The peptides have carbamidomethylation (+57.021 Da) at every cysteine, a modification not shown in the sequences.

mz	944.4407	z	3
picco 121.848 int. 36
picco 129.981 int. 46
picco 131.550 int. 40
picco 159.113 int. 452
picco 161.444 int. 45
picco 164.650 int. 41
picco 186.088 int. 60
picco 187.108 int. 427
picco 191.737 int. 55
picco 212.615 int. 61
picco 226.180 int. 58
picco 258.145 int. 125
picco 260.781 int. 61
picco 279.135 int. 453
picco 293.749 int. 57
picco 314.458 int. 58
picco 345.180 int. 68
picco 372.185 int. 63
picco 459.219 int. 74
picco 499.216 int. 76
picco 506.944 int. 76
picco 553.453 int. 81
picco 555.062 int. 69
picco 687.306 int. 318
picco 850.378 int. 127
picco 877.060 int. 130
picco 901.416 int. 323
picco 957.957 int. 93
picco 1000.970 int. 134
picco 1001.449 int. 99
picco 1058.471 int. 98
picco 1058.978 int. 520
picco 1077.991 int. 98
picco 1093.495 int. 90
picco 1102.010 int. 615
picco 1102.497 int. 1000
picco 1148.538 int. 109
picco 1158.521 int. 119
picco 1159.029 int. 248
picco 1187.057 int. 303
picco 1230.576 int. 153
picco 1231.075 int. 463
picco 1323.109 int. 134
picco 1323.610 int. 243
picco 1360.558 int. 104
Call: SVANSGLSDSLTTSTPRPSNGDSPSHPY
Confidence: fairly high
Modifications: none | Molecular formula: C117H183N35O47 | Calculated monoisotopic mass: 2830.3006 Da | Precursor mass error: -0.1 ppm | Source protein: STE20-related kinase adapter protein alpha (STRADA, Q7RTN6) | Location: 317-344 | Precursor neutral mass: 2830.300 Da
Peak identities: a2 at 159.113, int(AN) at 186.088, b2 at 187.108, b3 at 258.145, y2 at 279.135, int(SGLS) at 345.180, b4 at 372.185, b5 at 459.219, b6-17 at 499.216, y6 at 687.306, y16^2 at 850.378, y19^2 at 1000.970, y20^2 at 1058.471, y21-17^2 at 1093.495, y21^2 at 1102.010, y22^2 at 1158.521, y22^2 iso1 at 1159.029, y23^2 at 1187.057, y24^2 at 1230.576, y26^2 at 1323.109, y26^2 iso1 at 1323.610

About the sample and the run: organism=Homo sapiens. The fragmentation method was HCD.